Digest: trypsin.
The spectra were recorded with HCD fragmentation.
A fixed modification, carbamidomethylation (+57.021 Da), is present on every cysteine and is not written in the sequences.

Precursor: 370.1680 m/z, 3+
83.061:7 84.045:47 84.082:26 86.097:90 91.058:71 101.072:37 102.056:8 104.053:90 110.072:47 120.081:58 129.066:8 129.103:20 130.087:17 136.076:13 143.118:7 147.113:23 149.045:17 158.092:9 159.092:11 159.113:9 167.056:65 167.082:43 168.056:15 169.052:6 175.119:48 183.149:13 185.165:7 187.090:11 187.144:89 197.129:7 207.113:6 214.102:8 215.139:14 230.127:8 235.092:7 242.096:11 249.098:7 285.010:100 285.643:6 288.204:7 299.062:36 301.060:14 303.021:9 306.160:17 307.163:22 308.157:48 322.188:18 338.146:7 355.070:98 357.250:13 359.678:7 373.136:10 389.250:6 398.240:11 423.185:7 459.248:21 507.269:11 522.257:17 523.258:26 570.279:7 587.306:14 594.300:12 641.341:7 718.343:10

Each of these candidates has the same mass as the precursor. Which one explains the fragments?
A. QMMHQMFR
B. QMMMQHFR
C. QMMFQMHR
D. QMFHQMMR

The answer is B, QMMMQHFR. Matched b and y fragment ions: 4 for A, 7 for B, 3 for C and 2 for D.

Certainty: 99%
Peaks accounted for:
- 84.045: imm Q-NH3
- 101.072: a1
- 104.053: imm M
- 110.072: imm H
- 120.081: imm F
- 158.092: y1-NH3
- 175.119: y1
- 230.127: y3++
- 242.096: b2-H2O
- 285.643: y4-NH3++
- 322.188: y2
- 359.678: y5++
- 373.136: b3-H2O
- 459.248: y3
- 570.279: y4-NH3
- 587.306: y4
- 718.343: y5